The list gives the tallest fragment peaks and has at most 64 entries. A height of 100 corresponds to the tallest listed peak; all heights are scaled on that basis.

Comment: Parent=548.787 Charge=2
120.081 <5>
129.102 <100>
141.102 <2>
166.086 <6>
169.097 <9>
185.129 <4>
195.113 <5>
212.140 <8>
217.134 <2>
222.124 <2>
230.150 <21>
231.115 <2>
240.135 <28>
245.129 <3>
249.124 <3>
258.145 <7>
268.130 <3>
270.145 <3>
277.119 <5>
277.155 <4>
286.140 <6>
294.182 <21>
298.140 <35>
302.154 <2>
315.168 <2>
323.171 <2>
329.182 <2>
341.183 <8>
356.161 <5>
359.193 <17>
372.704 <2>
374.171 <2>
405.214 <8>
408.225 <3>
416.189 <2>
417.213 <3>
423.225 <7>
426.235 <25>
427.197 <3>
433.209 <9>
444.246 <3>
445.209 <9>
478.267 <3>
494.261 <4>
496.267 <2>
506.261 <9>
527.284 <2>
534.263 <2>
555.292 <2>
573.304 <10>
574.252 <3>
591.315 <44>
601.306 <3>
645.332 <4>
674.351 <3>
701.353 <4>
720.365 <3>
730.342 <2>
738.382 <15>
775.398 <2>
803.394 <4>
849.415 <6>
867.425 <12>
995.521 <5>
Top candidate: TKEFPAEKF
Match confidence: almost certain
Mods: none | Theoretical neutral mass: 1095.5601 Da | Cleavages seen: 8 of 8 | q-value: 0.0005 | From protein: Short/branched chain specific acyl-CoA dehydrogenase, mitochondrial (acdh-1, H2KZG6) | Residues: 386-394 | Species: Caenorhabditis elegans | Precursor neutral mass: 1095.559 Da | Stretches of unproven order: none
Fragment annotation:
591.315 → y5
298.140 → int. PAE
240.135 → int. KE-H2O
426.235 → int. PAEK
230.150 → b2
294.182 → y2
359.193 → b3
738.382 → y6
867.425 → y7
573.304 → y5-H2O
506.261 → b4
169.097 → int. PA
445.209 → int. EFPA
341.183 → b3-H2O
405.214 → y3-H2O
212.140 → b2-H2O
423.225 → y3
258.145 → int. KE
166.086 → y1
849.415 → y7-H2O
120.081 → immonium F
356.161 → int. EFP-H2O
995.521 → y8
277.119 → int. EF
803.394 → b7
277.155 → y2-NH3
494.261 → y4
720.365 → y6-H2O
478.267 → a4
674.351 → b6
245.129 → int. FP
249.124 → int. EF-CO
141.102 → int. PA-CO
329.182 → int. AEK
374.171 → int. EFP
775.398 → a7
217.134 → int. FP-CO

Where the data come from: organism=Caenorhabditis elegans. Conditions of this sample: strain: syp-4::ha(ie29); gfp::cosa-1(meIs8); genotype: HA-tagged SYP-4, GFP-tagged COSA-1; material: meiotic nuclei from germline; time: young adult (48 hours after L1); medium: peptone-enriched nematode growth medium with E. coli OP50; treatment: bait: anti-HA antibody (SYP-4::HA); extract: anti-HA immunoprecipitation, in-gel digestion. The proteins underwent chymotrypsin digestion.